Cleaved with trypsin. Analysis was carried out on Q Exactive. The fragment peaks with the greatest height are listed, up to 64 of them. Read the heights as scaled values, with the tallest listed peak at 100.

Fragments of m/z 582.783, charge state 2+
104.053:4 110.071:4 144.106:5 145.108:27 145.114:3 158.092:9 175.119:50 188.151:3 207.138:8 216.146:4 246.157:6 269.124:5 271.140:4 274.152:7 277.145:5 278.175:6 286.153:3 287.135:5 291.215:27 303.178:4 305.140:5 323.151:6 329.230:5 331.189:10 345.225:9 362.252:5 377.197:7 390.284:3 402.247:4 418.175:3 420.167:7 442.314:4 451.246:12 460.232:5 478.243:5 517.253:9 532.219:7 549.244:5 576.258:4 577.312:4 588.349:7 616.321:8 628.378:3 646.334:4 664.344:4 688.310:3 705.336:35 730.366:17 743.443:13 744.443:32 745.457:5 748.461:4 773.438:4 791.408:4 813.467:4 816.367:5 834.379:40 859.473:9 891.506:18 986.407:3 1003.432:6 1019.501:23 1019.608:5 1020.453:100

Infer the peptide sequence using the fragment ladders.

The neutral mass calculated from the precursor m/z 582.783 and charge 2+ is 1163.551 Da.

y ions: C-terminus first, starting mass water plus a proton (19.018):
y1 175.119: +156.101 = R
y ion 549.244: +374.125 = residues not identified by this step
y ion 705.336: +156.092 = maybe R, or G + V; order not shown
y ion 834.379: +129.043 = E
Step from the final y ion to the whole peptide (MH+): 330.18 = W with the terminal +144.10

The b series goes from the N-terminus, and its starting value is a proton (1.007):
b1 331.189: +330.182 = W with the terminal +144.10
b2 460.232: +129.043 = E
b3 517.253: +57.021 = G
b4 616.321: +99.068 = V
b5 730.366: +114.045 = N
What remains between the final b ion and the whole peptide (MH+, less water)? 416.18 = residues not identified by this step

Given the precursor mass, the b ion at 730.366 and the y ion at 175.119 break bonds that are 260.08 apart: maybe E + M; order not shown

That gives (+144.10)-WEGVN<260.08>R; these steps do not settle the rest.

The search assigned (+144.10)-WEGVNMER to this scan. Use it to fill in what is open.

ME weighs 260.083, for the gap of 260.08.
Total: 1163.552 Da calculated, 1163.551 Da from the precursor.

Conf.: 0.99
Fragment assignments: M immonium at 104.053 | cleaved tag at 145.108 | y1-NH3 at 158.092 | y1 at 175.119 | internal GVN at 271.140 | y2-H2O at 286.153 | y2-NH3 at 287.135 | b1 at 331.189 | y3-NH3 at 418.175 | b2 at 460.232 | b3 at 517.253 | y4-NH3 at 532.219 | y4 at 549.244 | b4 at 616.321 | y6-NH3 at 688.310 | y6 at 705.336 | b5 at 730.366 | y7-H2O at 816.367 | y7 at 834.379